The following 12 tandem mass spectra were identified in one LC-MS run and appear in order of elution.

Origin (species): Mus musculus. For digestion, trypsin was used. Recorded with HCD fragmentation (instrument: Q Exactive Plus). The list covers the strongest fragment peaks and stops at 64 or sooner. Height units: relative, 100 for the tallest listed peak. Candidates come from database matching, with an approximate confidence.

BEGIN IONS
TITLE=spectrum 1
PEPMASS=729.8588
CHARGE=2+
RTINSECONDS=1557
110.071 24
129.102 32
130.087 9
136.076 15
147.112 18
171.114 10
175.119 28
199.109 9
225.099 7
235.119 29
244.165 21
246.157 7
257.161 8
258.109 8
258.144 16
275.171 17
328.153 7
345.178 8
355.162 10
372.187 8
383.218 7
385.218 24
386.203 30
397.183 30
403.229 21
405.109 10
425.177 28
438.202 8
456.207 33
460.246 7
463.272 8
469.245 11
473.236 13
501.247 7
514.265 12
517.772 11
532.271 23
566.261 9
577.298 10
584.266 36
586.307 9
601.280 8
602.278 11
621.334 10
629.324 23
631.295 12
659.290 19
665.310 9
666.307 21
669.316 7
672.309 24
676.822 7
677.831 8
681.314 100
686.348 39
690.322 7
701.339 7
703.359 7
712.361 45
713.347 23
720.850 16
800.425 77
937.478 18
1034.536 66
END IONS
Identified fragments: {"immonium H": 110.071, "y1": 175.119, "y2": 246.157, "a4": 397.183, "b4": 425.177, "y9-H2O 2+": 460.246, "y9 2+": 469.245, "y10 2+": 517.772, "y11-H2O 2+": 577.298, "y11 2+": 586.307, "a6": 631.295, "b6": 659.290, "y7-NH3": 686.348, "precursor-H2O 2+": 720.850, "y8": 800.425, "y9": 937.478, "y10": 1034.536}
Candidate peptides:
1. ATDHPHPSTPATAR, probability 90%

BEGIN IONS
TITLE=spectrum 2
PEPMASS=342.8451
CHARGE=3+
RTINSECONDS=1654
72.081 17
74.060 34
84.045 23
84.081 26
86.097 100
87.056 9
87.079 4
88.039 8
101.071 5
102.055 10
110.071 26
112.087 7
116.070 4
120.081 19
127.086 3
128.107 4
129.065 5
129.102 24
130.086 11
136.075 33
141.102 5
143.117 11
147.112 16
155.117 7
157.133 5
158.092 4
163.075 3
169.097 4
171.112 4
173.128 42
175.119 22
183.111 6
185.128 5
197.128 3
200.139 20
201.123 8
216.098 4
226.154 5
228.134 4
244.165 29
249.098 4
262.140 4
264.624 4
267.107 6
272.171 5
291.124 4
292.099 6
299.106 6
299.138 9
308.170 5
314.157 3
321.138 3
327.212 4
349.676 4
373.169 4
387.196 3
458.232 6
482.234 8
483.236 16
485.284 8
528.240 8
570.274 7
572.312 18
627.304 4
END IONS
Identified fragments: {"immonium V": 72.081, "y1 2+": 74.060, "immonium E-H2O": 84.045, "immonium K-NH3": 84.081, "immonium L/I": 86.097, "immonium N": 87.056, "immonium D": 88.039, "immonium E": 102.055, "immonium H": 110.071, "y1-H2O": 129.102, "y1-NH3": 130.086, "y1": 147.112, "b2": 216.098, "y2": 262.140, "y4 2+": 264.624, "internal-AVH": 308.170, "y5 2+": 314.157, "y6 2+": 349.676, "y3-H2O": 373.169, "y4": 528.240, "y5": 627.304}
Candidate peptides:
1. TNLAVHEDK, probability 99%

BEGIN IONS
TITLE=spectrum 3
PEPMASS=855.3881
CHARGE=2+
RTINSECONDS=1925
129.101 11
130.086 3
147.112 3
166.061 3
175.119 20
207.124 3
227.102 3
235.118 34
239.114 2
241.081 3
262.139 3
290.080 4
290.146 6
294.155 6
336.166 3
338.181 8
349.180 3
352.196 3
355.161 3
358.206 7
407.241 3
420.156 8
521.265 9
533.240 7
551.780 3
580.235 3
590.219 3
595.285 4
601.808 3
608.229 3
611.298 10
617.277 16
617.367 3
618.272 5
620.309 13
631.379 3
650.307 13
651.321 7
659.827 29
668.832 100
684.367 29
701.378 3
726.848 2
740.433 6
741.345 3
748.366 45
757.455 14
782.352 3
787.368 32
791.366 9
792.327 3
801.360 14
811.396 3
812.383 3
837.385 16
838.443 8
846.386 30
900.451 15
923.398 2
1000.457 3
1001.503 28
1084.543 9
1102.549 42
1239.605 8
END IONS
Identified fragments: {"y1": 175.119, "internal-PH-CO": 207.124, "internal-PH": 235.118, "internal-HT": 239.114, "b2-H2O": 241.081, "internal-PHT": 336.166, "y3": 349.180, "internal-TLH": 352.196, "y5": 521.265, "y10 2+": 551.780, "a5": 580.235, "b5-H2O": 590.219, "b5": 608.229, "y11-H2O 2+": 611.298, "y11 2+": 620.309, "y6": 650.307, "y12-H2O 2+": 659.827, "y12 2+": 668.832, "y14-NH3 2+": 782.352, "y7": 787.368, "b7-H2O": 792.327, "precursor-H2O 2+": 846.386, "y8": 900.451, "b8": 923.398, "y9": 1001.503, "y10-H2O": 1084.543, "y10": 1102.549, "y11": 1239.605}
Candidate peptides:
1. EEDPHTTLHETASSR, probability 99%

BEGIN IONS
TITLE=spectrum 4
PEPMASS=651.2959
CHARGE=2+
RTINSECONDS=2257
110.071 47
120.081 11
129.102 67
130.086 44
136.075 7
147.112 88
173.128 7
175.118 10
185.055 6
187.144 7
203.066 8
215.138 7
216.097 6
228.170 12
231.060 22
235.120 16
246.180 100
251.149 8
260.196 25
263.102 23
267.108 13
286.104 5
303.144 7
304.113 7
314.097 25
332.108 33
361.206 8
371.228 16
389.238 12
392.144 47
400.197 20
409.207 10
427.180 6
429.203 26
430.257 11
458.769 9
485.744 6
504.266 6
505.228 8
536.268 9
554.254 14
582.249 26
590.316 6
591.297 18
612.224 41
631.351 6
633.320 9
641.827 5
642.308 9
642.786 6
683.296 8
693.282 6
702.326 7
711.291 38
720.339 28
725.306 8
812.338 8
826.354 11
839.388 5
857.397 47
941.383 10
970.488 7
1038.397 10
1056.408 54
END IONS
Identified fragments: {"immonium H": 110.071, "y1-H2O": 129.102, "y1-NH3": 130.086, "y1": 147.112, "internal-TL-CO": 187.144, "a2": 203.066, "internal-TL": 215.138, "y2-H2O": 228.170, "b2": 231.060, "y2": 246.180, "internal-LH": 251.149, "internal-HE": 267.108, "a3": 304.113, "b3-H2O": 314.097, "b3": 332.108, "y3": 361.206, "b4-H2O": 427.180, "y7 2+": 429.203, "y8 2+": 485.744, "y9 2+": 536.268, "a5": 554.254, "b5": 582.249, "y5": 591.297, "precursor-NH3 2+": 642.786, "a6": 683.296, "b6-H2O": 693.282, "y6-H2O": 702.326, "b6": 711.291, "y6": 720.339, "b7": 812.338, "y7-H2O": 839.388, "y7": 857.397, "b8": 941.383, "y8": 970.488, "b9-H2O": 1038.397, "b9": 1056.408}
Candidate peptides:
1. DDTLHETEDVK, probability 99%

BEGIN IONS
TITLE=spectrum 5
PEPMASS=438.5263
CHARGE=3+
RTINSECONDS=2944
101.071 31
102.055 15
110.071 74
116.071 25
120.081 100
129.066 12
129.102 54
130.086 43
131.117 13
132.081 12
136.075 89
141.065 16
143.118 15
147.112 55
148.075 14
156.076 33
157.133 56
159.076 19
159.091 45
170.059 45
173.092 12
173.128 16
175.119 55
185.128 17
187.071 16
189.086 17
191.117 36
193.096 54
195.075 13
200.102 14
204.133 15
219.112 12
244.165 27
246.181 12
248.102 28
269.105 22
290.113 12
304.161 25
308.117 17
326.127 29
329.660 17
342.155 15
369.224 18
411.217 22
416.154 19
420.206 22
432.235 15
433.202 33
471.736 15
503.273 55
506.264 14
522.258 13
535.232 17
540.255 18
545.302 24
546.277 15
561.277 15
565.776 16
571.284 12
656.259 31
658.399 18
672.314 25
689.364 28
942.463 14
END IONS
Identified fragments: {"immonium H": 110.071, "y1-H2O": 129.102, "y1-NH3": 130.086, "immonium Y": 136.075, "y1": 147.112, "b3": 416.154, "y4": 420.206, "y5": 535.232}
Candidate peptides:
1. HYDLSYDTGDK, probability 90%

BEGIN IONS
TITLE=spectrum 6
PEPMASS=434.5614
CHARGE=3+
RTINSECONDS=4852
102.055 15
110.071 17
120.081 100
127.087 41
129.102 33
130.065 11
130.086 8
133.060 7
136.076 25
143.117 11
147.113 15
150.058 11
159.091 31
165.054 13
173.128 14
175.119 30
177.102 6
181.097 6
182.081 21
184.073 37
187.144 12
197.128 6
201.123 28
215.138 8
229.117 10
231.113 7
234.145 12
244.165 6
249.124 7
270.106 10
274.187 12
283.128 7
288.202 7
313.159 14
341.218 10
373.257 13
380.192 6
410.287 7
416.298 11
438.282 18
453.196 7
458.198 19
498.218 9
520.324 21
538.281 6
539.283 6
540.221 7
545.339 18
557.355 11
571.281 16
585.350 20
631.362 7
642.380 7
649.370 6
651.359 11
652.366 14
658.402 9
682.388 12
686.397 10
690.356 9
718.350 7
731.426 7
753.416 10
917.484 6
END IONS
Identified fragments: {"immonium E": 102.055, "immonium H": 110.071, "immonium F": 120.081, "y1": 175.119, "a2": 215.138, "y2": 274.187, "y3": 373.257, "b3": 380.192, "y4": 520.324, "b4": 540.221, "y5": 649.370}
Candidate peptides:
1. LEHC[Carbamidomethyl]IEFVVR, probability 99%

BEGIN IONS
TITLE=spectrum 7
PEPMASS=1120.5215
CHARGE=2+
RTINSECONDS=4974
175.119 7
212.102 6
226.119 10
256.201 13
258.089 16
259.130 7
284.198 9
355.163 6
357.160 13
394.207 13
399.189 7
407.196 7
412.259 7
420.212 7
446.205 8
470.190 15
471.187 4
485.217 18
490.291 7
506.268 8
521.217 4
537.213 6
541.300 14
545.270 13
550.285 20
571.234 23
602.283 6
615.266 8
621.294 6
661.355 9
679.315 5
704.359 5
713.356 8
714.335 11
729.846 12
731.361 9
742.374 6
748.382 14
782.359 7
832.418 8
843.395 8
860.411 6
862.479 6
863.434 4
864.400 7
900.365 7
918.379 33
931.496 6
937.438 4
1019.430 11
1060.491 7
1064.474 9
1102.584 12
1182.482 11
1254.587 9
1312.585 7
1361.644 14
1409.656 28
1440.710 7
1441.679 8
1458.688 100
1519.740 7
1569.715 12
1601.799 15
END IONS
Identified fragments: {"internal-PC[Carbamidomethyl]V": 357.160, "y4": 420.212, "internal-PC[Carbamidomethyl]VQ": 485.217, "b5-H2O": 537.213, "y6": 679.315, "y14 2+": 729.846, "b7": 782.359, "y16 2+": 843.395, "y8": 864.400, "b10-NH3": 1060.491, "y10": 1064.474, "y13": 1361.644, "y14-H2O": 1440.710, "y14-NH3": 1441.679, "y14": 1458.688, "y15-NH3": 1569.715}
Candidate peptides:
1. EPAPC[Carbamidomethyl]VQPPTVEANAMQTGDK, probability 90%

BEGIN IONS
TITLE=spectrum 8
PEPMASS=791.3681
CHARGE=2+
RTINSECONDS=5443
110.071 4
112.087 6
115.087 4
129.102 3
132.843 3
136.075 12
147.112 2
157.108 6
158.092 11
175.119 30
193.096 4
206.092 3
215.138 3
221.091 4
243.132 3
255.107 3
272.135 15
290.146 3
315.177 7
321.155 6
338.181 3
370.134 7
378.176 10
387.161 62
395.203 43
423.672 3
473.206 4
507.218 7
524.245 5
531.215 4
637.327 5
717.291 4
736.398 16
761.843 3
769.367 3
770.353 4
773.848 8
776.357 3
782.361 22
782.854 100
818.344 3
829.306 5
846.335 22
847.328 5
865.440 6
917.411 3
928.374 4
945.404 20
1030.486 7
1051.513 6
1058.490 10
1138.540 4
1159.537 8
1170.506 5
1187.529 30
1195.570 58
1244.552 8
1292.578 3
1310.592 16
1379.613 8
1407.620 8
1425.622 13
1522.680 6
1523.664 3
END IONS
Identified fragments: {"immonium R-NH3": 112.087, "immonium Y": 136.075, "y1-H2O": 157.108, "y1-NH3": 158.092, "y1": 175.119, "internal-GY-CO": 193.096, "internal-IE-CO": 215.138, "internal-GY": 221.091, "internal-IE": 243.132, "b2-NH3": 255.107, "b2": 272.135, "y2-NH3": 321.155, "y2": 338.181, "b3-NH3": 370.134, "y3-NH3": 378.176, "b3": 387.161, "y3": 395.203, "b7 2+": 423.672, "b8 2+": 473.206, "y4-NH3": 507.218, "y4": 524.245, "b5": 531.215, "y5": 637.327, "b6": 717.291, "y6": 736.398, "precursor-H2O 2+": 782.361, "precursor-NH3 2+": 782.854, "a7": 818.344, "b7-NH3": 829.306, "b7": 846.335, "y7": 865.440, "a8": 917.411, "b8-NH3": 928.374, "b8": 945.404, "a9": 1030.486, "y8": 1051.513, "b9": 1058.490, "y9": 1138.540, "a10": 1159.537, "b10-NH3": 1170.506, "b10": 1187.529, "y10": 1195.570, "b11": 1244.552, "y11-H2O": 1292.578, "y11": 1310.592, "a12": 1379.613, "b12": 1407.620, "y12": 1425.622}
Candidate peptides:
1. RDDGSWEVIEGYR, probability 99%

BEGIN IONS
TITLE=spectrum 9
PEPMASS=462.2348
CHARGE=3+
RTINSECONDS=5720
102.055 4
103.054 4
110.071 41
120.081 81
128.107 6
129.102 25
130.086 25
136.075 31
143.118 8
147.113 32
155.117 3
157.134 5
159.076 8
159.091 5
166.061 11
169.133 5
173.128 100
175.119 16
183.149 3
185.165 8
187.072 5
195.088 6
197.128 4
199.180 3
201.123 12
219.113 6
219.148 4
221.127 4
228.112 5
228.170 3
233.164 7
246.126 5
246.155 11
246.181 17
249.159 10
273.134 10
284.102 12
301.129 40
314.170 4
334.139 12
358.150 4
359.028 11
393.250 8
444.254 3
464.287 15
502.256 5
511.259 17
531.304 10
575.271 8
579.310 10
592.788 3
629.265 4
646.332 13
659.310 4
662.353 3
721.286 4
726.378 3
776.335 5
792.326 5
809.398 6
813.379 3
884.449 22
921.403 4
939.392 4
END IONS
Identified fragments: {"immonium H": 110.071, "immonium F": 120.081, "y1-H2O": 129.102, "y1-NH3": 130.086, "immonium Y": 136.075, "y1": 147.113, "internal-GT": 159.076, "a2": 173.128, "internal-DA": 187.072, "internal-HG": 195.088, "y3 2+": 197.128, "b2": 201.123, "internal-AF": 219.113, "y2-H2O": 228.170, "y2": 246.181, "internal-YH-CO": 273.134, "internal-YH": 301.129, "internal-FDA": 334.139, "internal-YHG": 358.150, "y3": 393.250, "y4": 464.287, "y9-H2O 2+": 502.256, "y9 2+": 511.259, "y5": 579.310, "y10 2+": 592.788, "b6": 659.310, "y6": 726.378, "y8": 884.449, "b8": 921.403}
Candidate peptides:
1. SLYHGTFDAFVK, probability 99%

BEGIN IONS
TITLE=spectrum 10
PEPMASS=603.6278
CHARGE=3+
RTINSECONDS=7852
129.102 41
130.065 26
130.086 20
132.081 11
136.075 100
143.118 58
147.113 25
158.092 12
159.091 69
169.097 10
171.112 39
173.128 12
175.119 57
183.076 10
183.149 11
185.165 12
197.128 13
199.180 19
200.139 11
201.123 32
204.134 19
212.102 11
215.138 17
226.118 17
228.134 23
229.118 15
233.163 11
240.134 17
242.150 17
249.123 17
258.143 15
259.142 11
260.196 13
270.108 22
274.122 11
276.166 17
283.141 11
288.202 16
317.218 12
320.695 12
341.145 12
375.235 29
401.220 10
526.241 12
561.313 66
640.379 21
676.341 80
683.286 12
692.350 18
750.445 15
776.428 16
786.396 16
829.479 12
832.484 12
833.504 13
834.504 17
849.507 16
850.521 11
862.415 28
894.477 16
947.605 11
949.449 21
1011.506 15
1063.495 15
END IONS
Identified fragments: {"a2": 143.118, "y1-NH3": 158.092, "immonium W": 159.091, "b2": 171.112, "y1": 175.119, "b3": 242.150, "y2-NH3": 259.142, "y2": 276.166, "y3": 375.235, "y4": 561.313, "y5": 676.341, "y6": 862.415, "y7": 949.449, "y8": 1063.495}
Candidate peptides:
1. AVATQGAFNSWDWVTR, probability 99%

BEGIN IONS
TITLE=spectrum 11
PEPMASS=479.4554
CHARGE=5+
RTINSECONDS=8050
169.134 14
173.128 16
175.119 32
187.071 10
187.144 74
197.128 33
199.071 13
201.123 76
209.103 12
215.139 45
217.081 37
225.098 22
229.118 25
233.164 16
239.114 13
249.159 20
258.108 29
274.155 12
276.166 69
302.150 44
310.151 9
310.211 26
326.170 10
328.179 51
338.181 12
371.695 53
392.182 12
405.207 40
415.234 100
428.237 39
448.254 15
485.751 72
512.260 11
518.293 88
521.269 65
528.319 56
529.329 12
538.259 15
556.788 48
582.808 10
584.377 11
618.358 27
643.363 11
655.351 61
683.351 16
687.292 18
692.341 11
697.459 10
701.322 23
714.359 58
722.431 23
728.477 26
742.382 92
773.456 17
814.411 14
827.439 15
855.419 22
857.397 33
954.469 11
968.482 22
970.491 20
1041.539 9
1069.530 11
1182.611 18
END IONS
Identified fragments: {"internal-LS-CO": 173.128, "y1": 175.119, "internal-AD": 187.071, "a2": 187.144, "b2-H2O": 197.128, "internal-LS": 201.123, "internal-AH": 209.103, "b2": 215.139, "internal-SH": 225.098, "internal-DI": 229.118, "internal-HT": 239.114, "internal-AAD": 258.108, "y2": 276.166, "internal-AHT": 310.151, "b3-H2O": 310.211, "y5 2+": 328.179, "internal-LSH": 338.181, "y6 2+": 371.695, "internal-LYD": 392.182, "y3": 405.207, "y7 2+": 428.237, "y8 2+": 485.751, "y9-H2O 2+": 512.260, "y4": 518.293, "y9 2+": 521.269, "y10 2+": 556.788, "b11-H2O 2+": 582.808, "y5": 655.351, "y6": 742.382, "y8": 970.491, "y9": 1041.539, "b11": 1182.611}
Candidate peptides:
1. LTLYDIAHTPGVAADLSHIETR, probability 99%

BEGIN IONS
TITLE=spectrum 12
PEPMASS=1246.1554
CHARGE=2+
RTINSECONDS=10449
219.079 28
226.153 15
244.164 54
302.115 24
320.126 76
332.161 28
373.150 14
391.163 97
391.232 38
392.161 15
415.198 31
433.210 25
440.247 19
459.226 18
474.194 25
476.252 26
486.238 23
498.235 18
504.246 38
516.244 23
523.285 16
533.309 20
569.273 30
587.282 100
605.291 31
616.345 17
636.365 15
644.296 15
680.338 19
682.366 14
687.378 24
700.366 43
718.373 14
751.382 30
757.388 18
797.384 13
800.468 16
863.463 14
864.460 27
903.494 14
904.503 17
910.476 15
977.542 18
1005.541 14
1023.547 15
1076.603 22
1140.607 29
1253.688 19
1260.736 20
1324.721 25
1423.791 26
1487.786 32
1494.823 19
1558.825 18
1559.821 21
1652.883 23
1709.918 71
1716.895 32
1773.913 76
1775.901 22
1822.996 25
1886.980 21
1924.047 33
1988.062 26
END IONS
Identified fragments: {"internal-M[Oxidation]A": 219.079, "y2-H2O": 226.153, "y2": 244.164, "b3-H2O": 302.115, "b3": 320.126, "internal-M[Oxidation]AL": 332.161, "b4-H2O": 373.150, "b4": 391.163, "y3": 391.232, "internal-TM[Oxidation]AL": 433.210, "b5-CH4SO": 440.247, "a5": 476.252, "b5-H2O": 486.238, "b5": 504.246, "y5": 533.309, "b6-H2O": 587.282, "b6": 605.291, "y6-CH4SO": 616.345, "y6": 680.338, "y7-CH4SO": 687.378, "b7-H2O": 700.366, "b7": 718.373, "y7": 751.382, "b8-H2O": 757.388, "y8": 864.460, "y9": 977.542, "y10-CH4SO": 1076.603, "y10": 1140.607, "y11": 1253.688, "y12": 1324.721, "y13-CH4SO": 1423.791, "y13": 1487.786, "y14-CH4SO": 1494.823, "y14": 1558.825, "y14 13C": 1559.821, "y17-CH4SO": 1709.918, "y16": 1716.895, "y17": 1773.913, "y18-CH4SO": 1822.996, "y19-CH4SO": 1924.047}
Candidate peptides:
1. ATM[Oxidation]ALTLGGTAYAIYLLAM[Oxidation]AAFPK, probability 99%